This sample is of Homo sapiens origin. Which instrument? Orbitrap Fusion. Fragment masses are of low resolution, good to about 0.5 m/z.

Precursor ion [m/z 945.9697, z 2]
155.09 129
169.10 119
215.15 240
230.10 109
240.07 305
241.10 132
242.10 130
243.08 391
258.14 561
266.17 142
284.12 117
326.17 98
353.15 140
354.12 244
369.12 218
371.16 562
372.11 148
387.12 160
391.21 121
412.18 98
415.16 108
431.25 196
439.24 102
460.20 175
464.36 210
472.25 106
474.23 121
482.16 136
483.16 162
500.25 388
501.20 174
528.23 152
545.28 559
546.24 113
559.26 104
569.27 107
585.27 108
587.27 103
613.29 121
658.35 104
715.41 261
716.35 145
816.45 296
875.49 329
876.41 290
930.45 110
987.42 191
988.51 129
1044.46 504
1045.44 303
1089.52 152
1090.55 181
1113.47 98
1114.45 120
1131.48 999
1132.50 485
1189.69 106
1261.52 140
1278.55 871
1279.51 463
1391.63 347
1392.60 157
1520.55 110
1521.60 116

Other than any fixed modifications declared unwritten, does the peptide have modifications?
Yes, it is modified: a heavy SILAC label on K17.

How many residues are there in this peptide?
Its length is 17 residues.

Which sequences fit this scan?
LEQELFSGGNTGINFEK(+8)
Posterior probability: 99%
Alternatives: none

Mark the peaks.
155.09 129 y1
169.10 119 ?
215.15 240 a2
230.10 109 ?
240.07 305 ?
241.10 132 ?
242.10 130 ?
243.08 391 b2
258.14 561 ?
266.17 142 y2-H2O
284.12 117 y2
326.17 98 ?
353.15 140 b3-H2O
354.12 244 b3-NH3
369.12 218 ?
371.16 562 b3
372.11 148 b3+i
387.12 160 ?
391.21 121 ?
412.18 98 ?
415.16 108 ?
431.25 196 y3
439.24 102 ?
460.20 175 ?
464.36 210 ?
472.25 106 a4
474.23 121 ?
482.16 136 b4-H2O
483.16 162 b4-NH3
500.25 388 b4
501.20 174 b4+i
528.23 152 y4-NH3
545.28 559 y4
546.24 113 y4+i
559.26 104 ?
569.27 107 ?
585.27 108 a5
587.27 103 ?
613.29 121 b5
658.35 104 y5
715.41 261 y6
716.35 145 y6+i
816.45 296 y7
875.49 329 ?
876.41 290 ?
930.45 110 y8
987.42 191 y9
988.51 129 y9+i
1044.46 504 y10
1045.44 303 y10+i
1089.52 152 ?
1090.55 181 ?
1113.47 98 y11-H2O
1114.45 120 y11-NH3
1131.48 999 y11
1132.50 485 y11+i
1189.69 106 ?
1261.52 140 y12-NH3
1278.55 871 y12
1279.51 463 y12+i
1391.63 347 y13
1392.60 157 y13+i
1520.55 110 ?
1521.60 116 ?

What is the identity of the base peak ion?
The peak at m/z 1131.48 belongs to y11, i.e. the last 11 residues (SGGNTGINFEK), charge 1+.

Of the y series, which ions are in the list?
y1, y2, y3, y4, y5, y6, y7, y8, y9, y10, y11, y12 and y13.

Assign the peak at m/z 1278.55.
The ion observed at m/z 1278.55 is y12. It represents the last 12 residues (FSGGNTGINFEK), charge 1+.

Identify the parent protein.
ATP-dependent RNA helicase DDX3X (DDX3X, O00571), residues 146 to 162; the same sequence is also encoded elsewhere (other genes: 1).